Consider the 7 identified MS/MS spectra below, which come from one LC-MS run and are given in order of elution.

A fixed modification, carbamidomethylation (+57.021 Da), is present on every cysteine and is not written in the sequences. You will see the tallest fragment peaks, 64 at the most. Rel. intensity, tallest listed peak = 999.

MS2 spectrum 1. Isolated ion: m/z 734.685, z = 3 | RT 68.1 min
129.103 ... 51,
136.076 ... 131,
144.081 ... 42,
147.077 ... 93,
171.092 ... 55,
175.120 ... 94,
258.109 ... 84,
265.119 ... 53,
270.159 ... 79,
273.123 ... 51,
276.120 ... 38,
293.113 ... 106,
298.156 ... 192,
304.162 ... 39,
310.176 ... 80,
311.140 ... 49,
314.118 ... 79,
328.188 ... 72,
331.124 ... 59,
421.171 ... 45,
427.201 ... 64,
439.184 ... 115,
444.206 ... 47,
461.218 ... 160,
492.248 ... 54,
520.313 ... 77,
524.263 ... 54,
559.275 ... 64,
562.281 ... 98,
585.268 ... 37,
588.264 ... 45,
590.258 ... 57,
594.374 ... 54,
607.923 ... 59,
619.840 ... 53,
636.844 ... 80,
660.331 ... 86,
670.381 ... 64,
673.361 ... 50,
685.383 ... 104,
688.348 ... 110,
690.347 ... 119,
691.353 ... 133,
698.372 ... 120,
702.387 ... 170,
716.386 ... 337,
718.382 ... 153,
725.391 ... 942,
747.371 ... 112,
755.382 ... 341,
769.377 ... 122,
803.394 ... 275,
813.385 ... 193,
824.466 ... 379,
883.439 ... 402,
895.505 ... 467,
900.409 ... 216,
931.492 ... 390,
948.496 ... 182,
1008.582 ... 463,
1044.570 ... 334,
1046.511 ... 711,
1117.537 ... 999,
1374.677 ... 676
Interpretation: VAYDGSAYSGIAYQGEHSAVR via the M+1 peak (90%)
Modifications: none; Explained intensity: 33%; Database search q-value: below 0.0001; Neutral mass: 2201.033 Da (M+1 peak)
Interpreted peaks:
129.103 ... 51 unassigned,
136.076 ... 131 immonium Y,
144.081 ... 42 unassigned,
147.077 ... 93 unassigned,
171.092 ... 55 unassigned,
175.120 ... 94 y1,
258.109 ... 84 unassigned,
265.119 ... 53 unassigned,
270.159 ... 79 unassigned,
273.123 ... 51 unassigned,
276.120 ... 38 unassigned,
293.113 ... 106 unassigned,
298.156 ... 192 unassigned,
304.162 ... 39 unassigned,
310.176 ... 80 unassigned,
311.140 ... 49 unassigned,
314.118 ... 79 unassigned,
328.188 ... 72 unassigned,
331.124 ... 59 int DGSA,
421.171 ... 45 unassigned,
427.201 ... 64 unassigned,
439.184 ... 115 unassigned,
444.206 ... 47 unassigned,
461.218 ... 160 unassigned,
492.248 ... 54 unassigned,
520.313 ... 77 unassigned,
524.263 ... 54 unassigned,
559.275 ... 64 y10++,
562.281 ... 98 unassigned,
585.268 ... 37 unassigned,
588.264 ... 45 unassigned,
590.258 ... 57 unassigned,
594.374 ... 54 unassigned,
607.923 ... 59 unassigned,
619.840 ... 53 unassigned,
636.844 ... 80 unassigned,
660.331 ... 86 unassigned,
670.381 ... 64 unassigned,
673.361 ... 50 unassigned,
685.383 ... 104 unassigned,
688.348 ... 110 unassigned,
690.347 ... 119 unassigned,
691.353 ... 133 unassigned,
698.372 ... 120 y6,
702.387 ... 170 unassigned,
716.386 ... 337 unassigned,
718.382 ... 153 unassigned,
725.391 ... 942 unassigned,
747.371 ... 112 unassigned,
755.382 ... 341 y7,
769.377 ... 122 y14++,
803.394 ... 275 unassigned,
813.385 ... 193 unassigned,
824.466 ... 379 unassigned,
883.439 ... 402 y8,
895.505 ... 467 unassigned,
900.409 ... 216 unassigned,
931.492 ... 390 unassigned,
948.496 ... 182 unassigned,
1008.582 ... 463 unassigned,
1044.570 ... 334 unassigned,
1046.511 ... 711 y9,
1117.537 ... 999 y10,
1374.677 ... 676 y13

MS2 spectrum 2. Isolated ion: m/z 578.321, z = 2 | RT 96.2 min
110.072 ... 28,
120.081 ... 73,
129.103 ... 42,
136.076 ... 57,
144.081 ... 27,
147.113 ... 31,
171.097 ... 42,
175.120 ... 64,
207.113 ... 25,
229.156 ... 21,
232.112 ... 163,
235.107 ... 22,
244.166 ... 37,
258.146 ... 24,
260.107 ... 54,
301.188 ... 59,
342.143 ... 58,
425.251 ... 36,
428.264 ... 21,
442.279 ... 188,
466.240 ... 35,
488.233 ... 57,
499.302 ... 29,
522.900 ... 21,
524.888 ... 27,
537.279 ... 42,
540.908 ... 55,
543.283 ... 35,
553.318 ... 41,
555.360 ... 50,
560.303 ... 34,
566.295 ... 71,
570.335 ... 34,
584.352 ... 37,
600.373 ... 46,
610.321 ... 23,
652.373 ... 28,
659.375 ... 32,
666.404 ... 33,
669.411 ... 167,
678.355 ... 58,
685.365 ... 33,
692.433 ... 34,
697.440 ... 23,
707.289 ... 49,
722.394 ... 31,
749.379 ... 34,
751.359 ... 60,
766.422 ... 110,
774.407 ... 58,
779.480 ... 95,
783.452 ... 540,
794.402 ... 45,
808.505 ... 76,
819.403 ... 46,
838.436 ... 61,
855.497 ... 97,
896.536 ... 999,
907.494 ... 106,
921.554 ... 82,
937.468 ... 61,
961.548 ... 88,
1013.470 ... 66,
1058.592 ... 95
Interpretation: CVINNLPLGR (99%)
Modifications: only the fixed ones; Explained intensity: 48%; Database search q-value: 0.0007; Neutral mass: 1154.627 Da
Interpreted peaks:
110.072 ... 28 unassigned,
120.081 ... 73 unassigned,
129.103 ... 42 unassigned,
136.076 ... 57 unassigned,
144.081 ... 27 unassigned,
147.113 ... 31 unassigned,
171.097 ... 42 unassigned,
175.120 ... 64 y1,
207.113 ... 25 unassigned,
229.156 ... 21 unassigned,
232.112 ... 163 a2,
235.107 ... 22 unassigned,
244.166 ... 37 unassigned,
258.146 ... 24 unassigned,
260.107 ... 54 b2,
301.188 ... 59 unassigned,
342.143 ... 58 unassigned,
425.251 ... 36 y4-NH3,
428.264 ... 21 unassigned,
442.279 ... 188 y4,
466.240 ... 35 unassigned,
488.233 ... 57 unassigned,
499.302 ... 29 unassigned,
522.900 ... 21 unassigned,
524.888 ... 27 unassigned,
537.279 ... 42 unassigned,
540.908 ... 55 unassigned,
543.283 ... 35 unassigned,
553.318 ... 41 unassigned,
555.360 ... 50 y5,
560.303 ... 34 unassigned,
566.295 ... 71 unassigned,
570.335 ... 34 unassigned,
584.352 ... 37 unassigned,
600.373 ... 46 unassigned,
610.321 ... 23 unassigned,
652.373 ... 28 unassigned,
659.375 ... 32 unassigned,
666.404 ... 33 unassigned,
669.411 ... 167 y6,
678.355 ... 58 unassigned,
685.365 ... 33 unassigned,
692.433 ... 34 unassigned,
697.440 ... 23 unassigned,
707.289 ... 49 unassigned,
722.394 ... 31 unassigned,
749.379 ... 34 unassigned,
751.359 ... 60 unassigned,
766.422 ... 110 y7-NH3,
774.407 ... 58 unassigned,
779.480 ... 95 unassigned,
783.452 ... 540 y7,
794.402 ... 45 unassigned,
808.505 ... 76 unassigned,
819.403 ... 46 unassigned,
838.436 ... 61 unassigned,
855.497 ... 97 unassigned,
896.536 ... 999 y8,
907.494 ... 106 unassigned,
921.554 ... 82 unassigned,
937.468 ... 61 unassigned,
961.548 ... 88 unassigned,
1013.470 ... 66 unassigned,
1058.592 ... 95 unassigned

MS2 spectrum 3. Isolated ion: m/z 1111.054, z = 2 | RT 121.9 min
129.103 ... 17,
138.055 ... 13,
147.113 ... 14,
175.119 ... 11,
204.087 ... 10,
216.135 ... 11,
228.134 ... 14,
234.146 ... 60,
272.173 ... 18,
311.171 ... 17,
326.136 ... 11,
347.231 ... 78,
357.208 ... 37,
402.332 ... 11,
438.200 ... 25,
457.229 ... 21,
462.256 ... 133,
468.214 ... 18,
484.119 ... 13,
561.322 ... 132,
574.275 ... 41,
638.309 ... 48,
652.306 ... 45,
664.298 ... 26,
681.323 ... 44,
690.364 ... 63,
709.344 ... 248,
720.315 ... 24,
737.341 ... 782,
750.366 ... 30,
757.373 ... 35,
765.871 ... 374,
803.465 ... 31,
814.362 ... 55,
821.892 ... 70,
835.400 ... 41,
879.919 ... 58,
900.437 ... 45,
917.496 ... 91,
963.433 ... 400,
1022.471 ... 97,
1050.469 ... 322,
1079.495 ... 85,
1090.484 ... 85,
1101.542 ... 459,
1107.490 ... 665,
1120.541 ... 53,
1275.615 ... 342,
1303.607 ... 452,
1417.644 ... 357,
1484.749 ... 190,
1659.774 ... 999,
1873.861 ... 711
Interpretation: RVTCGYPESGPVNLEVDLSK via the M+1 peak (99%)
Modifications: only the fixed ones; Explained intensity: 90%; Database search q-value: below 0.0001; Neutral mass: 2220.093 Da (M+1 peak)
Interpreted peaks:
129.103 ... 17 y1-H2O,
138.055 ... 13 unassigned,
147.113 ... 14 y1,
175.119 ... 11 unassigned,
204.087 ... 10 unassigned,
216.135 ... 11 y2-H2O,
228.134 ... 14 int NL,
234.146 ... 60 y2,
272.173 ... 18 unassigned,
311.171 ... 17 int PVN,
326.136 ... 11 unassigned,
347.231 ... 78 y3,
357.208 ... 37 unassigned,
402.332 ... 11 unassigned,
438.200 ... 25 unassigned,
457.229 ... 21 int LEVD,
462.256 ... 133 y4,
468.214 ... 18 unassigned,
484.119 ... 13 unassigned,
561.322 ... 132 y5,
574.275 ... 41 b5,
638.309 ... 48 unassigned,
652.306 ... 45 b12++,
664.298 ... 26 unassigned,
681.323 ... 44 unassigned,
690.364 ... 63 y6,
709.344 ... 248 a6,
720.315 ... 24 b6-NH3,
737.341 ... 782 b6,
750.366 ... 30 unassigned,
757.373 ... 35 unassigned,
765.871 ... 374 b14++,
803.465 ... 31 y7,
814.362 ... 55 unassigned,
821.892 ... 70 b15-NH3++,
835.400 ... 41 unassigned,
879.919 ... 58 b16++,
900.437 ... 45 unassigned,
917.496 ... 91 y8,
963.433 ... 400 b8,
1022.471 ... 97 a9,
1050.469 ... 322 b9,
1079.495 ... 85 a10,
1090.484 ... 85 unassigned,
1101.542 ... 459 precursor-H2O++,
1107.490 ... 665 b10,
1120.541 ... 53 unassigned,
1275.615 ... 342 a12,
1303.607 ... 452 b12,
1417.644 ... 357 b13,
1484.749 ... 190 unassigned,
1659.774 ... 999 b15,
1873.861 ... 711 b17

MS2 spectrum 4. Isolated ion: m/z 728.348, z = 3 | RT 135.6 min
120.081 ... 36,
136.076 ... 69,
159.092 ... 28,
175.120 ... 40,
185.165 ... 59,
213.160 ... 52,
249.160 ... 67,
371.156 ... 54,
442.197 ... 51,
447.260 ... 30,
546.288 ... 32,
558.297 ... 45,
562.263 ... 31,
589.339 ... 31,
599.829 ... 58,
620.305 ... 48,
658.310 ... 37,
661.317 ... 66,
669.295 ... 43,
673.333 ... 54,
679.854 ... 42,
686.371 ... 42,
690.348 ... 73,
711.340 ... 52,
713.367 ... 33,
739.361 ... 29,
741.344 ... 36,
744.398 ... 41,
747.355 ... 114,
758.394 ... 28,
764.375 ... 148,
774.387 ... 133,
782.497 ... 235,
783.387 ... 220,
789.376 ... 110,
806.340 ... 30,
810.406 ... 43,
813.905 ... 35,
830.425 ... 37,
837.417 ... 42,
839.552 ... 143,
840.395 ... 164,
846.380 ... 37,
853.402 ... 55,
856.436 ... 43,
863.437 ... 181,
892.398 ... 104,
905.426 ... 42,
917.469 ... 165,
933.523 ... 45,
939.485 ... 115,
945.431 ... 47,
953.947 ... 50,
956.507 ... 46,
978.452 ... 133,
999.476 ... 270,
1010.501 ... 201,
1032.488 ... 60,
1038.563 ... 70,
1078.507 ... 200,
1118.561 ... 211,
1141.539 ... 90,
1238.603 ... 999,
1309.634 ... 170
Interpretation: YLDNLNLW[+31.9898]SDKQDEELR (85%)
Modifications: dioxidation on W8; Explained intensity: 16%; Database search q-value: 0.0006; Neutral mass: 2182.022 Da
Interpreted peaks:
120.081 ... 36 unassigned,
136.076 ... 69 immonium Y,
159.092 ... 28 immonium W,
175.120 ... 40 y1,
185.165 ... 59 unassigned,
213.160 ... 52 unassigned,
249.160 ... 67 a2,
371.156 ... 54 unassigned,
442.197 ... 51 unassigned,
447.260 ... 30 unassigned,
546.288 ... 32 y4,
558.297 ... 45 unassigned,
562.263 ... 31 unassigned,
589.339 ... 31 unassigned,
599.829 ... 58 unassigned,
620.305 ... 48 unassigned,
658.310 ... 37 unassigned,
661.317 ... 66 y5,
669.295 ... 43 y10++,
673.333 ... 54 unassigned,
679.854 ... 42 unassigned,
686.371 ... 42 unassigned,
690.348 ... 73 unassigned,
711.340 ... 52 unassigned,
713.367 ... 33 unassigned,
739.361 ... 29 unassigned,
741.344 ... 36 unassigned,
744.398 ... 41 unassigned,
747.355 ... 114 unassigned,
758.394 ... 28 unassigned,
764.375 ... 148 unassigned,
774.387 ... 133 unassigned,
782.497 ... 235 unassigned,
783.387 ... 220 unassigned,
789.376 ... 110 y6,
806.340 ... 30 unassigned,
810.406 ... 43 unassigned,
813.905 ... 35 unassigned,
830.425 ... 37 unassigned,
837.417 ... 42 unassigned,
839.552 ... 143 unassigned,
840.395 ... 164 unassigned,
846.380 ... 37 unassigned,
853.402 ... 55 unassigned,
856.436 ... 43 unassigned,
863.437 ... 181 unassigned,
892.398 ... 104 unassigned,
905.426 ... 42 unassigned,
917.469 ... 165 y7,
933.523 ... 45 unassigned,
939.485 ... 115 unassigned,
945.431 ... 47 y15-NH3++,
953.947 ... 50 y15++,
956.507 ... 46 unassigned,
978.452 ... 133 unassigned,
999.476 ... 270 unassigned,
1010.501 ... 201 y16++,
1032.488 ... 60 y8,
1038.563 ... 70 unassigned,
1078.507 ... 200 unassigned,
1118.561 ... 211 unassigned,
1141.539 ... 90 unassigned,
1238.603 ... 999 unassigned,
1309.634 ... 170 unassigned

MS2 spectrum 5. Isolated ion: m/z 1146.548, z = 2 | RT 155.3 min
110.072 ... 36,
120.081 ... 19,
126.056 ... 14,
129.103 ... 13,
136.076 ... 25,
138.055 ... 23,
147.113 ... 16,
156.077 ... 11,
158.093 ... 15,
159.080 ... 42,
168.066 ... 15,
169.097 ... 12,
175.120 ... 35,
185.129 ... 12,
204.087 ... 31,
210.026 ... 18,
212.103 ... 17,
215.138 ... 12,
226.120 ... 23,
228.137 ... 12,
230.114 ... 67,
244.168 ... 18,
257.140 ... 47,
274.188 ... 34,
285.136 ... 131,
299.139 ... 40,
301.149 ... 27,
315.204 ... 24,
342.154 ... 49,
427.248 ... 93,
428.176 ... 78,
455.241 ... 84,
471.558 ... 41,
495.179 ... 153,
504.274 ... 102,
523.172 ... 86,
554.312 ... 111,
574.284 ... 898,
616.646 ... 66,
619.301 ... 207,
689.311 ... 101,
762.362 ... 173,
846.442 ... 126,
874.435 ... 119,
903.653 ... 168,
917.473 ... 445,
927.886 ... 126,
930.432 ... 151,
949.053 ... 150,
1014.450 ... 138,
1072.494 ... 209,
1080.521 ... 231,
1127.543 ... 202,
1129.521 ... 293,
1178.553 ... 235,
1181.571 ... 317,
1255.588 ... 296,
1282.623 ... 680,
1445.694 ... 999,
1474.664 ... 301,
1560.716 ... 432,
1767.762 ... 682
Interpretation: HFGIVGECNIQYALDPNSEK via the M+1 peak (99%)
Modifications: only the fixed ones; Explained intensity: 27%; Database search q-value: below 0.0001; Neutral mass: 2291.081 Da (M+1 peak)
Interpreted peaks:
110.072 ... 36 immonium H,
120.081 ... 19 immonium F,
126.056 ... 14 unassigned,
129.103 ... 13 y1-H2O,
136.076 ... 25 immonium Y,
138.055 ... 23 unassigned,
147.113 ... 16 y1,
156.077 ... 11 unassigned,
158.093 ... 15 unassigned,
159.080 ... 42 unassigned,
168.066 ... 15 unassigned,
169.097 ... 12 unassigned,
175.120 ... 35 unassigned,
185.129 ... 12 unassigned,
204.087 ... 31 unassigned,
210.026 ... 18 unassigned,
212.103 ... 17 unassigned,
215.138 ... 12 unassigned,
226.120 ... 23 unassigned,
228.137 ... 12 unassigned,
230.114 ... 67 unassigned,
244.168 ... 18 unassigned,
257.140 ... 47 a2,
274.188 ... 34 unassigned,
285.136 ... 131 b2,
299.139 ... 40 unassigned,
301.149 ... 27 unassigned,
315.204 ... 24 unassigned,
342.154 ... 49 b3,
427.248 ... 93 a4,
428.176 ... 78 int PNSE,
455.241 ... 84 b4,
471.558 ... 41 unassigned,
495.179 ... 153 unassigned,
504.274 ... 102 unassigned,
523.172 ... 86 unassigned,
554.312 ... 111 b5,
574.284 ... 898 y5,
616.646 ... 66 unassigned,
619.301 ... 207 b11-H2O++,
689.311 ... 101 y6,
762.362 ... 173 unassigned,
846.442 ... 126 unassigned,
874.435 ... 119 unassigned,
903.653 ... 168 unassigned,
917.473 ... 445 unassigned,
927.886 ... 126 unassigned,
930.432 ... 151 unassigned,
949.053 ... 150 unassigned,
1014.450 ... 138 b9,
1072.494 ... 209 unassigned,
1080.521 ... 231 unassigned,
1127.543 ... 202 b10,
1129.521 ... 293 unassigned,
1178.553 ... 235 unassigned,
1181.571 ... 317 unassigned,
1255.588 ... 296 b11,
1282.623 ... 680 unassigned,
1445.694 ... 999 unassigned,
1474.664 ... 301 unassigned,
1560.716 ... 432 unassigned,
1767.762 ... 682 unassigned

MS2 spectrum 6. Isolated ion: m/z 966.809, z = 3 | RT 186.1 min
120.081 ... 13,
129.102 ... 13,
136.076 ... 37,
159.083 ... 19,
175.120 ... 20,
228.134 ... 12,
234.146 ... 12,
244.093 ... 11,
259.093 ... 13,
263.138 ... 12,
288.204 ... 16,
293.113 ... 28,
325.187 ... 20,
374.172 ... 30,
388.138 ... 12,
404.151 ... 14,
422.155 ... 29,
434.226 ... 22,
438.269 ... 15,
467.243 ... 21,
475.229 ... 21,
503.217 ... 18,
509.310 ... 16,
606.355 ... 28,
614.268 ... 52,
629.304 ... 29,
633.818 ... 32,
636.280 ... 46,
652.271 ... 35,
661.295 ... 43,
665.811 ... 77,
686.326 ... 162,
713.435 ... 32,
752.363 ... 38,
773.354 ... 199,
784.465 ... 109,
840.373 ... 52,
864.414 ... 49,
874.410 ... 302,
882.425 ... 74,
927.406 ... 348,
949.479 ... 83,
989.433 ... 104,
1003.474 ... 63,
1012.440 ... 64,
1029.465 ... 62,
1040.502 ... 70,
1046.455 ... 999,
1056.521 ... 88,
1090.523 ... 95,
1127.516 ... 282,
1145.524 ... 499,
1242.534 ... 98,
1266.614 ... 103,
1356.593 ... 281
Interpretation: KFPNILAPASATCVAGGDSISGFSDEASK via the M+1 peak (90%)
Modifications: only the fixed ones; Explained intensity: 29%; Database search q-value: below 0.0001; Neutral mass: 2897.405 Da (M+1 peak)
Interpreted peaks:
120.081 ... 13 immonium F,
129.102 ... 13 y1-H2O,
136.076 ... 37 unassigned,
159.083 ... 19 unassigned,
175.120 ... 20 unassigned,
228.134 ... 12 int VAG,
234.146 ... 12 y2,
244.093 ... 11 unassigned,
259.093 ... 13 unassigned,
263.138 ... 12 unassigned,
288.204 ... 16 unassigned,
293.113 ... 28 unassigned,
325.187 ... 20 int PNI,
374.172 ... 30 unassigned,
388.138 ... 12 unassigned,
404.151 ... 14 unassigned,
422.155 ... 29 unassigned,
434.226 ... 22 y4,
438.269 ... 15 int PNIL,
467.243 ... 21 unassigned,
475.229 ... 21 unassigned,
503.217 ... 18 unassigned,
509.310 ... 16 int PNILA,
606.355 ... 28 b12++,
614.268 ... 52 unassigned,
629.304 ... 29 unassigned,
633.818 ... 32 unassigned,
636.280 ... 46 y6,
652.271 ... 35 unassigned,
661.295 ... 43 unassigned,
665.811 ... 77 unassigned,
686.326 ... 162 unassigned,
713.435 ... 32 b6,
752.363 ... 38 unassigned,
773.354 ... 199 unassigned,
784.465 ... 109 b7,
840.373 ... 52 y8,
864.414 ... 49 unassigned,
874.410 ... 302 unassigned,
882.425 ... 74 unassigned,
927.406 ... 348 y9,
949.479 ... 83 unassigned,
989.433 ... 104 unassigned,
1003.474 ... 63 unassigned,
1012.440 ... 64 unassigned,
1029.465 ... 62 unassigned,
1040.502 ... 70 y10,
1046.455 ... 999 unassigned,
1056.521 ... 88 unassigned,
1090.523 ... 95 unassigned,
1127.516 ... 282 y11,
1145.524 ... 499 unassigned,
1242.534 ... 98 y12,
1266.614 ... 103 unassigned,
1356.593 ... 281 y14

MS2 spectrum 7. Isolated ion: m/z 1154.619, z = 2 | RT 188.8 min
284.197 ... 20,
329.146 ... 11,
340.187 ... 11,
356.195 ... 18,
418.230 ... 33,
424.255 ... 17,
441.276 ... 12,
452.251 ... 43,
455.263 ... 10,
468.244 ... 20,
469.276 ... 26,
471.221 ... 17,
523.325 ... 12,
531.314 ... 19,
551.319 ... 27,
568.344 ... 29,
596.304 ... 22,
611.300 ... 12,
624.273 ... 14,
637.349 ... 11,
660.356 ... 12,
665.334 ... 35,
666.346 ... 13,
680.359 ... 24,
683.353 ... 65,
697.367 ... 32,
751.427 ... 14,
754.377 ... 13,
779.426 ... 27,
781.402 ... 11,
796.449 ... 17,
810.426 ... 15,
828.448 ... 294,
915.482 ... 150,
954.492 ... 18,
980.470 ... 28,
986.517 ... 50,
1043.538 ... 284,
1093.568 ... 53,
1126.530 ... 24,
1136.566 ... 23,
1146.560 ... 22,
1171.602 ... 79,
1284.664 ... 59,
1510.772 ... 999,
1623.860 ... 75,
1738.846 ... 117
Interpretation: LVAANVDLPELQGASPAEIAEAK via the M+2 peak (99%)
Modifications: none; Explained intensity: 78%; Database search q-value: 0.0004; Neutral mass: 2307.223 Da (M+2 peak)
Interpreted peaks:
284.197 ... 20 b3,
329.146 ... 11 int NVD,
340.187 ... 11 int LPE,
356.195 ... 18 int VAAN,
418.230 ... 33 y4,
424.255 ... 17 unassigned,
441.276 ... 12 unassigned,
452.251 ... 43 b5-NH3,
455.263 ... 10 unassigned,
468.244 ... 20 int PELQ,
469.276 ... 26 b5,
471.221 ... 17 unassigned,
523.325 ... 12 unassigned,
531.314 ... 19 y5,
551.319 ... 27 b6-NH3,
568.344 ... 29 b6,
596.304 ... 22 int PELQGA,
611.300 ... 12 int PAEIAE,
624.273 ... 14 unassigned,
637.349 ... 11 unassigned,
660.356 ... 12 y6,
665.334 ... 35 unassigned,
666.346 ... 13 b7-NH3,
680.359 ... 24 unassigned,
683.353 ... 65 unassigned,
697.367 ... 32 unassigned,
751.427 ... 14 unassigned,
754.377 ... 13 unassigned,
779.426 ... 27 b8-NH3,
781.402 ... 11 unassigned,
796.449 ... 17 b8,
810.426 ... 15 unassigned,
828.448 ... 294 y8,
915.482 ... 150 y9,
954.492 ... 18 unassigned,
980.470 ... 28 unassigned,
986.517 ... 50 y10,
1043.538 ... 284 y11,
1093.568 ... 53 unassigned,
1126.530 ... 24 unassigned,
1136.566 ... 23 unassigned,
1146.560 ... 22 unassigned,
1171.602 ... 79 y12,
1284.664 ... 59 unassigned,
1510.772 ... 999 y15,
1623.860 ... 75 y16,
1738.846 ... 117 unassigned

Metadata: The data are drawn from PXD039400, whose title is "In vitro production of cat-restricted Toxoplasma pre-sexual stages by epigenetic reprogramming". Species in the dataset: Homo sapiens and Toxoplasma gondii RH. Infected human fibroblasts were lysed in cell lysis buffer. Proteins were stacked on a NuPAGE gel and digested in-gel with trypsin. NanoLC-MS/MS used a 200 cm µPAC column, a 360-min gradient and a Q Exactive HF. The proteins underwent trypsin digestion. Instrument for these spectra: Q Exactive HF.